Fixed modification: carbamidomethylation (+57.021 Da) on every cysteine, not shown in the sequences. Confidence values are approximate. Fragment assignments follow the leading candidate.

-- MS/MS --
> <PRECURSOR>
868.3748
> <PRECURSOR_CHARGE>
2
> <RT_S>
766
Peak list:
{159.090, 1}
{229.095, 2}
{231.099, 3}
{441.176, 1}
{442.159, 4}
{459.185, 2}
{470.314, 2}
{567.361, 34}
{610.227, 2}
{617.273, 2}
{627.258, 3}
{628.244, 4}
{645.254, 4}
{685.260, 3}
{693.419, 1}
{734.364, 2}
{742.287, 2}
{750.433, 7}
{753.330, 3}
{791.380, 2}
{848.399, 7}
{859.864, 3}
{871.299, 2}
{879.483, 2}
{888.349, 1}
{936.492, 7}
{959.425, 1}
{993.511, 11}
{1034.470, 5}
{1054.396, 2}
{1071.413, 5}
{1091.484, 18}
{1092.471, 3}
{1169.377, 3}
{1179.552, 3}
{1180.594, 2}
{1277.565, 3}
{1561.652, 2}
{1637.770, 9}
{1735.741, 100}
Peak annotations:
- y4, 470.314
- y5 +P, 567.361
- y6 +S[Phospho], 734.364
- y7 +G, 791.380
- y8 +G, 848.399
- y10 +GE, 1034.470
- y11 +G, 1091.484
- y12 +W, 1277.565
- y15(2+) +GGN, 753.330
- b2 +TE, 231.099
- b5 +GGN, 459.185
- b6 +W, 645.254
- b9 +GGE, 888.349
- b12 +GGS[Phospho], 1169.377
- b16, 1561.652
- y8-H3PO4, 750.433
- y9-H3PO4, 879.483
- y9-H2O, 959.425
- y10-H3PO4, 936.492
- y11-H3PO4, 993.511
- b5-H2O, 441.176
- b5-NH3, 442.159
- b6-H2O, 627.258
- b6-NH3, 628.244
- b7-NH3, 685.260
- b8-NH3, 742.287
- b12-H3PO4, 1071.413
- precursor-NH3(2+), 859.864
- precursor, 1735.741
- int(GGN), 229.095
- W immonium, 159.090
Candidate sequences:
1) TEGGNWGGEGGS[Phospho]PPVVR, 0.99
Elemental formula: C70H107N22O28P; Calculated mass: 1734.7363 Da; Explained intensity: 91%; Backbone bonds with an ion: 10 of 16; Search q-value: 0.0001; Precursor neutral mass: 1734.735 Da; Residues whose order the peaks leave open: T1-E2, G3-N5, G8-E9, P14-V16

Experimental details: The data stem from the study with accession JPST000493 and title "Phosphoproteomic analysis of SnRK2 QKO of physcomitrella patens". The proteins underwent trypsin digestion. MS used: TripleTOF 5600.